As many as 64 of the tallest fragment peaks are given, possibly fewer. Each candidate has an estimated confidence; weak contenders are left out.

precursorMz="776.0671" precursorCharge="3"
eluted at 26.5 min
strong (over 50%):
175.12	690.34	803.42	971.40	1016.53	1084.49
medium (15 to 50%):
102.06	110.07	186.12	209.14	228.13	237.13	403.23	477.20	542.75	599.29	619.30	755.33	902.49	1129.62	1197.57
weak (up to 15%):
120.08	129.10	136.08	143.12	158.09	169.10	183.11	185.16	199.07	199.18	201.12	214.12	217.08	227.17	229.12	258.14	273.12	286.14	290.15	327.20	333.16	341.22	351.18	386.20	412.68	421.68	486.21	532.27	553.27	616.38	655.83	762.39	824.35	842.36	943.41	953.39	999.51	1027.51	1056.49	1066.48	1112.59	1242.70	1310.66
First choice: HVNTTSDSEILLNVLASELDR
Match confidence: 0.99
Elemental formula: C98H164N28O37; Intensity explained: 94%; Bond coverage: 17 of 20; Precursor neutral mass: 2325.179 Da
Ions assigned: [(102.06, "imm E"), (110.07, "imm H"), (158.09, "y1-NH3"), (175.12, "y1"), (186.12, "VN-CO internal"), (199.07, "SE-H2O internal"), (199.18, "IL-CO internal"), (201.12, "LD-CO internal"), (209.14, "a2"), (214.12, "VN internal"), (217.08, "SE internal"), (227.17, "IL internal"), (228.13, "LN internal"), (229.12, "LD internal"), (237.13, "b2"), (273.12, "y2-NH3"), (290.15, "y2"), (327.20, "LNV internal"), (333.16, "b3-H2O"), (341.22, "LLN internal"), (351.18, "b3"), (386.20, "y3-NH3"), (403.23, "y3"), (412.68, "b8-H2O++"), (421.68, "b8++"), (477.20, "b9-H2O++"), (486.21, "b9++"), (532.27, "y4"), (542.75, "b10++"), (553.27, "b5"), (599.29, "b11++"), (619.30, "y5"), (655.83, "b12++"), (690.34, "y6"), (755.33, "b7"), (762.39, "b14++"), (803.42, "y7"), (824.35, "b8-H2O"), (842.36, "b8"), (902.49, "y8"), (943.41, "a9"), (953.39, "b9-H2O"), (971.40, "b9"), (999.51, "y9-NH3"), (1016.53, "y9"), (1056.49, "a10"), (1066.48, "b10-H2O"), (1084.49, "b10"), (1112.59, "y10-NH3"), (1129.62, "y10"), (1197.57, "b11"), (1242.70, "y11"), (1310.66, "b12")]

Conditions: Proteins were proteolysed with trypsin. Instrument used: Q Exactive HF. Fragmentation used: HCD.